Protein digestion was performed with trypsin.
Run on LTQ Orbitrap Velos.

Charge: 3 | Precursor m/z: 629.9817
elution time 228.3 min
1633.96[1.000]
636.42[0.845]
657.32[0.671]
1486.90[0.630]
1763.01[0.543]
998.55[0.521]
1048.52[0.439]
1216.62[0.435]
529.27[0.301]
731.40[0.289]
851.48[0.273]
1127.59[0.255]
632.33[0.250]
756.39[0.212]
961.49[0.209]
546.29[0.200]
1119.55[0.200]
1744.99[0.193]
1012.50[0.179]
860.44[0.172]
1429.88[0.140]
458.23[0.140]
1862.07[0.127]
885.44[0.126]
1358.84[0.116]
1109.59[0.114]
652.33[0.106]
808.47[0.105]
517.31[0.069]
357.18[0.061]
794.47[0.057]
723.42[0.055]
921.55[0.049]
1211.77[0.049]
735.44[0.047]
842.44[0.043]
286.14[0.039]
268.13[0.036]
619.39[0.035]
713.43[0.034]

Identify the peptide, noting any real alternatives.
[Acetyl]-ATAAVESPASTEVDQLTR [0.99]

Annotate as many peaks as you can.
y9 at 1048.52, y11 at 1216.62, y6 at 731.40, y5 at 632.33, y8 at 961.49, y10 at 1119.55, y7 at 860.44, y12^2 at 652.33, y4 at 517.31, b4 at 357.18, y7-18 at 842.44, b3 at 286.14, b3-18 at 268.13

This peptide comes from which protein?
UTP--glucose-1-phosphate uridylyltransferase (LOC112290168, A0A2K1L6A2), residues 2 to 19.

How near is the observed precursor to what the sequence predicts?
The error is +0.6 ppm, given a calculated m/z of 629.9813.